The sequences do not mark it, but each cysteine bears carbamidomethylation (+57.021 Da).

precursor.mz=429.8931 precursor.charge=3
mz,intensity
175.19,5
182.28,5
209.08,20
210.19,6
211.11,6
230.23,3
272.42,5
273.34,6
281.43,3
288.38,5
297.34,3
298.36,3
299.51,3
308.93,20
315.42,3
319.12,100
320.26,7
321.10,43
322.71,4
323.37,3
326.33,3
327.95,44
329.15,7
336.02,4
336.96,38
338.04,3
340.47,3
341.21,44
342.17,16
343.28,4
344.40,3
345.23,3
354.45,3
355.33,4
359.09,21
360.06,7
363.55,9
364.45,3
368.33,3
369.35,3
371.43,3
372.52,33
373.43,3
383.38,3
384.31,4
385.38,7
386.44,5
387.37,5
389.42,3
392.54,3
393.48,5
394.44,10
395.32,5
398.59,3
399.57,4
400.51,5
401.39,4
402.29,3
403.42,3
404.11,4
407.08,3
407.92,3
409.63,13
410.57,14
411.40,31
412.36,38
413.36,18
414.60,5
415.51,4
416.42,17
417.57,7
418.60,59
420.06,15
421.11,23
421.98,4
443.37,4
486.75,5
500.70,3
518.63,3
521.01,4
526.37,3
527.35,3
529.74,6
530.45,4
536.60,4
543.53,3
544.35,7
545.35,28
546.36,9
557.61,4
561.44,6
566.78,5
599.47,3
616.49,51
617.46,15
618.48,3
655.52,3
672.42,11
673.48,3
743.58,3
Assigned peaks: y1 +R 175.19 | y2 +L 288.38 | y3 +Q 416.42 | y3++ 209.08 | y6 +AGK 672.42 | y6++ 336.96 | y7 +A 743.58 | y7++ 372.52 | b2 +QT 230.23 | b5 +NSN 545.35 | b6 +A 616.49 | b6++ 308.93 | b5 iso1 546.36 | b6 iso1 617.46 | y6 iso1 673.48
Peptide: QTNSNAAGKQLR
Confidence: fairly confident, 85%
Close rivals: -
Molecular formula: C51H90N20O19
Theoretical neutral mass: 1286.6691 Da
Matched intensity: 25%
Bond coverage: 6 of 11
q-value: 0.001
Taxon: Homo sapiens
Neutral mass: 1286.657 Da
Specificity: one end was not made by the enzyme

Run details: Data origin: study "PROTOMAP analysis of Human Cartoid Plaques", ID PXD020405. Source species: Homo sapiens. Sample details: material: carotid atherosclerotic plaque tissue; clinical group: carotid atherosclerosis; method: SDS-PAGE in-gel tryptic digest, label-free LC-MS/MS; fraction: gel band 12. Proteins were digested with trypsin. The method of fragmentation was CID. Fragment masses are of low resolution, good to about 0.5 m/z.